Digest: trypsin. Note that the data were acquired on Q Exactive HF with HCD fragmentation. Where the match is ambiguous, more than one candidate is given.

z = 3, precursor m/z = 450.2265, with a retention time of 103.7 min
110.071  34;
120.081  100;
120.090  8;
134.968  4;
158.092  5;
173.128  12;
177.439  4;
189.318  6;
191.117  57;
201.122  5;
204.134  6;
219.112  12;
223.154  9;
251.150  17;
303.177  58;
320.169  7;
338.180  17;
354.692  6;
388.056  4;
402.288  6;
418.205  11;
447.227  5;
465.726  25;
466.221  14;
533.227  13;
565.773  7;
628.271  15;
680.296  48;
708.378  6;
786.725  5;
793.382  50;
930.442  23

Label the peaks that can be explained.
m/z 110.071: Imm-H
m/z 120.081: Imm-F
m/z 158.092: y1-NH3
m/z 173.128: int(TV-CO)
m/z 191.117: a2
m/z 201.122: int(TV)
m/z 219.112: b2
m/z 223.154: int(HL-CO)
m/z 251.150: int(HL)
m/z 303.177: y2
m/z 320.169: int(TVH-H2O)
m/z 338.180: int(TVH)
m/z 418.205: y3
m/z 465.726: y7²⁺
m/z 533.227: y4
m/z 565.773: y9²⁺
m/z 680.296: y5
m/z 793.382: y6
m/z 930.442: y7

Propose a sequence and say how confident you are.
AFTVHLFDDQR [99%]

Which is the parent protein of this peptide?
Ly6/PLAUR domain-containing protein 8 (Lypd8, Q9D7S0, Mus musculus), residues 81 to 91.

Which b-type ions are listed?
b2.